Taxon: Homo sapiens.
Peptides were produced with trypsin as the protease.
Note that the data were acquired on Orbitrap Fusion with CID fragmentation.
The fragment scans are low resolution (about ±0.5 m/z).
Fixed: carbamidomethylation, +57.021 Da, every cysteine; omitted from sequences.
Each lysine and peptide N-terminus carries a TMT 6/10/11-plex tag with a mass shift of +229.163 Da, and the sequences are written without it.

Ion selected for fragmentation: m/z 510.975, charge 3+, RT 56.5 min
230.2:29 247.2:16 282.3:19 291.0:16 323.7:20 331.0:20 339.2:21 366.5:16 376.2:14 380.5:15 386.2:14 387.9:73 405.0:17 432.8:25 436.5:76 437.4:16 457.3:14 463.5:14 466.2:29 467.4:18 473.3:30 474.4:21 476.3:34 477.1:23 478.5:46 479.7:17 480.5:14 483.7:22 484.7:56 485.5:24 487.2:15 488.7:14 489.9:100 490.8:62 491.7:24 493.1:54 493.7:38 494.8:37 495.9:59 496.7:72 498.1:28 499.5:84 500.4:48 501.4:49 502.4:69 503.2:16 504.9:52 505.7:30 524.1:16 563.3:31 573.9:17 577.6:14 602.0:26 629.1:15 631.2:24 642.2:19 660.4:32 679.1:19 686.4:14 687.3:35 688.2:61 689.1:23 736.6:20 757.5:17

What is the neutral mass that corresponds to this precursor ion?
1529.903 Da, found by subtracting 1.00728 from the m/z and multiplying the difference by 3.

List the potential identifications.
RPPPPPPPPPPR (99%)

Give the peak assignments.
291.0: b(3)^2, 331.0: y(6)^2, 339.2: b(4)^2, 386.2: b(1), 387.9: b(5)^2, 436.5: b(6)^2, 466.2: y(4), 476.3: y(9)^2, 484.7: b(7)^2, 563.3: y(5), 660.4: y(6), 679.1: b(11)^2, 757.5: y(7) or b(5)-17

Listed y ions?
y4, y5, y6 and y9.

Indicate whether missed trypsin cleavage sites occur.
No site was missed.